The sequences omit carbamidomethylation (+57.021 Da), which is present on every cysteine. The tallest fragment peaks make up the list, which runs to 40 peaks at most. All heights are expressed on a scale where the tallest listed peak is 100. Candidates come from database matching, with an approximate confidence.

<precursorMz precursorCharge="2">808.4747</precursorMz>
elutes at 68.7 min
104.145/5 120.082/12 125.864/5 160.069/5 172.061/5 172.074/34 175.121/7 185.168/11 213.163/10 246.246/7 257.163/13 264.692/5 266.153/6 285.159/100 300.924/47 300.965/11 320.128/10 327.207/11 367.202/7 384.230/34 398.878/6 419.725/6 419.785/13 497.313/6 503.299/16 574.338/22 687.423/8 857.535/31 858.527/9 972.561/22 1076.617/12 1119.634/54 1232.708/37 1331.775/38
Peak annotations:
120.08	imm(F)
172.07	b2
175.12	y1
185.17	int IV-CO
213.16	int IV
257.16	a3
285.16	b3
320.13	int FDG
367.20	b4-NH3
384.23	b4
497.31	b5
503.30	y4
574.34	y5
687.42	y6
857.54	y8
972.56	y9
1119.63	y10
1232.71	y11
1331.78	y12
Likeliest peptide: NGIVIFDGLLASLQR
Estimated probability: 99%
Not ruled out: n/a
Modifications: none; Monoisotopic mass: 1614.9093 Da; Intensity explained: 75%; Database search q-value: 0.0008; Protein: Translation initiation factor IF-2 (infB, A0A1D2K5S3); Organism: Brochothrix thermosphacta; Residues the ladder does not order: N1-G2, G8-L9, S12-Q14

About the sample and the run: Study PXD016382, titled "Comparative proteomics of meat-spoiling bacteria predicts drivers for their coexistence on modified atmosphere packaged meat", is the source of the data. Recorded for this sample: material: bacterial cells; medium: meat simulation medium; time: exponential growth phase. The protein sample was treated with trypsin for digestion. Acquisition: HCD on Q Exactive HF-X.